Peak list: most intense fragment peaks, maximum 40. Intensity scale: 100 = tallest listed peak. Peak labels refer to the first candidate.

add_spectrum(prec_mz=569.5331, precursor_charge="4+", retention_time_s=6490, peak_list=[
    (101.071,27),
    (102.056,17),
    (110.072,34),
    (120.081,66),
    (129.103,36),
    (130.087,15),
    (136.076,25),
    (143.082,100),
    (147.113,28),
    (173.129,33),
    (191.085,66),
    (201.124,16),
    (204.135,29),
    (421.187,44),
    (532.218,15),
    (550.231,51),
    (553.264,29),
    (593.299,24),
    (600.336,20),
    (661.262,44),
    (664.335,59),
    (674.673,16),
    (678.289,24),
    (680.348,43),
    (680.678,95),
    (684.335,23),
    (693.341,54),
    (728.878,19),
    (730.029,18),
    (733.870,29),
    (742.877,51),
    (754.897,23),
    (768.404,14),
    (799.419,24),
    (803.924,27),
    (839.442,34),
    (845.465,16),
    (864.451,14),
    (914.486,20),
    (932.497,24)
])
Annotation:
ion	m/z
immonium Q	101.07
immonium E	102.06
immonium H	110.07
immonium F	120.08
y1-H2O	129.10
y1-NH3	130.09
int. AA	143.08
y1	147.11
a2	191.09
y2	204.14
y4	421.19
y5-H2O	532.22
y5	550.23
y6-NH3	661.26
y6	678.29
b13-H2O++	684.34
b13++	693.34
y20+++	730.03
b14-H2O++	733.87
b14++	742.88
y14++	768.40
b15++	799.42
y15++	803.92
y16++	839.44
Suggested sequence: SMQNHAAVFRVGSVLQEGC(cam)GK
Conf.: 99%
Other contenders: n/a
Monoisotopic mass: 2274.0998 Da | Precursor mass error: +1.6 ppm | Share of listed intensity explained: 65% | Backbone bonds with an ion: 11 of 20 | Protein match: Succinate dehydrogenase [ubiquinone] flavoprotein subunit, mitochondrial (SDHA, P31040) | Location: 518-538 | Organism: Homo sapiens | Neutral mass: 2274.103 Da | Order not shown by the fragments: M2-H5, V8-S13, G18-C19
Probable co-eluting peptide: FQRAITGASLADIM(ox)AK (3+, m/z 570.31): y5 593.30, y6 664.34, b8 845.47, y8 864.45, b9 932.50

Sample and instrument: The origin of the sample is Homo sapiens. The sample: method: Q Exactive, LC-MS/MS. The digesting enzyme was trypsin. MS2 fragmentation method: HCD.